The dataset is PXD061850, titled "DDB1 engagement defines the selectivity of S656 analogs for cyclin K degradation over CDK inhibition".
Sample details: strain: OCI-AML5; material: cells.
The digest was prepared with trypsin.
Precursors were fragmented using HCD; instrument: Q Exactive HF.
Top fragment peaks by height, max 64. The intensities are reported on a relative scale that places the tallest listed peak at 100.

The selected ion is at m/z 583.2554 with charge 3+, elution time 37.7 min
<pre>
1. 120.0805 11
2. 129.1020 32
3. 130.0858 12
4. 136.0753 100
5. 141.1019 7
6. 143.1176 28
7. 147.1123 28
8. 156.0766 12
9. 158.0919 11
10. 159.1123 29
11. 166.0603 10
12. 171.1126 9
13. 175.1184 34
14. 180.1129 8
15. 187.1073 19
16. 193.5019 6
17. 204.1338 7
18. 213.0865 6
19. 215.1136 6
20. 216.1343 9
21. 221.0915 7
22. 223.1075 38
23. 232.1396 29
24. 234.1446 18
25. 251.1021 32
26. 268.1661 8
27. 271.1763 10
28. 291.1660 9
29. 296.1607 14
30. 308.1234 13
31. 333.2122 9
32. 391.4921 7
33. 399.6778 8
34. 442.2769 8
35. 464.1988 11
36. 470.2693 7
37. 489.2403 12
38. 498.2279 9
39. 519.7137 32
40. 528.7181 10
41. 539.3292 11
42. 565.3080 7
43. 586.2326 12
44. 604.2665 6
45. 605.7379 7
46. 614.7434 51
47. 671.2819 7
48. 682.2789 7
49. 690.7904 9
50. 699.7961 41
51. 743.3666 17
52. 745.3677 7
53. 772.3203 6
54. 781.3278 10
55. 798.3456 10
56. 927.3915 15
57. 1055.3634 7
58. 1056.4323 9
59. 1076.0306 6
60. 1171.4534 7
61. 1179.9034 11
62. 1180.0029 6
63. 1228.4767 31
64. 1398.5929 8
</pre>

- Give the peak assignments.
  y1 +R: 175.1184
y2 +G: 232.1396
y4 +QE: 489.2403
y5 +D: 604.2665
y6 +H[Carbamidomethyl]: 798.3456
y6(2+): 399.6778
y7 +E: 927.3915
y7(2+): 464.1988
y8 +E: 1056.4323
y8(2+): 528.7181
y9 +D: 1171.4534
y9(2+): 586.2326
y10 +G: 1228.4767
y10(2+): 614.7434
y11(2+) +I: 671.2819
y12 +G: 1398.5929
y12(2+): 699.7961
y13(2+) +Y: 781.3278
b2 +VS: 187.1073
y1-17: 158.0919
y2-17: 215.1136
y8-18(2+): 519.7137
y10-18(2+): 605.7379
y12-18(2+): 690.7904
y13-18(2+): 772.3203
a2: 159.1123
internal GI-28: 143.1176
internal GI: 171.1126
internal YG: 221.0915
internal SY-28: 223.1075
internal SY: 251.1021
internal SYG: 308.1234
imm. Y: 136.0753

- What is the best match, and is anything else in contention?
  VSYGIGDEEH[Carbamidomethyl]DQEGR
Reliability: 90%

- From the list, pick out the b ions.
  b2.

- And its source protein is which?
  DNA repair nuclease/redox regulator APEX1 (APEX1, P27695), residues 142 to 156.

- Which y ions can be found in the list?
  y1, y2, y4, y5, y6, y7, y8, y9, y10, y11, y12 and y13.